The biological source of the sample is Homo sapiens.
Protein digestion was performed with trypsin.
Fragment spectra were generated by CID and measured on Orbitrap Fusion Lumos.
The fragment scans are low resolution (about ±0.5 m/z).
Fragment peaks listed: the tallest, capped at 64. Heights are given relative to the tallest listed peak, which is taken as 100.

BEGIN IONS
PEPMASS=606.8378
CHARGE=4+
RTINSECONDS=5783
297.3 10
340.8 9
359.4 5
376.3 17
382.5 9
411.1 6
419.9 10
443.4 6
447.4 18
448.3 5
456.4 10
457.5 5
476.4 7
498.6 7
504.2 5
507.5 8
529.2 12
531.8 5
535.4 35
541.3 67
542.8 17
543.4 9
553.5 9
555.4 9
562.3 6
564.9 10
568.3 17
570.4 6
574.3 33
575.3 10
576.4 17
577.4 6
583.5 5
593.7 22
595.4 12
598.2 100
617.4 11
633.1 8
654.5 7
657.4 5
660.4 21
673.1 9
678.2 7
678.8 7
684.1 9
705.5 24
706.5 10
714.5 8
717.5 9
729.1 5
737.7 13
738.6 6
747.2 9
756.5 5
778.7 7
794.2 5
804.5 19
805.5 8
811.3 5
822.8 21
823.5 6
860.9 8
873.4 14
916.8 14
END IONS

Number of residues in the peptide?
Its length is 17 residues.

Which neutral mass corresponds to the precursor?
With 1.00728 as the proton mass, (m/z − 1.00728) × 4 = 2423.322 Da.

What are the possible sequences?
1) [TMT6plex]-ILHSTGLEFQHQVEEAK[TMT6plex] (confidence 0.99)

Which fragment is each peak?
297.3 b3^2 | 340.8 b4^2 | 359.4 y1-NH3 | 376.3 y1 | 419.9 b6^2 | 447.4 y2 | 448.3 y2 M+1 | 456.4 b2 | 476.4 b7^2 | 535.4 y7^2 | 541.3 b8^2 or b12^3 | 574.3 b13^3 | 576.4 y3 | 577.4 y3 M+1 | 673.1 y9^2 | 705.5 y4 | 706.5 y4 M+1 | 737.7 y10^2 | 747.2 b11^2 | 804.5 y5 | 805.5 y5 M+1 | 822.8 y12^2

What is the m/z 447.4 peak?
Peak at m/z 447.4, assigned y2: the last 2 residues (AK), charge 1+.

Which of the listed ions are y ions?
y1, y2, y3, y4, y5, y7, y9, y10 and y12.

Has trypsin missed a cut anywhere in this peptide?
No missed cleavages.

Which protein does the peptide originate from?
Gamma-tubulin complex component 5 (TUBGCP5, Q96RT8), residues 905 to 921.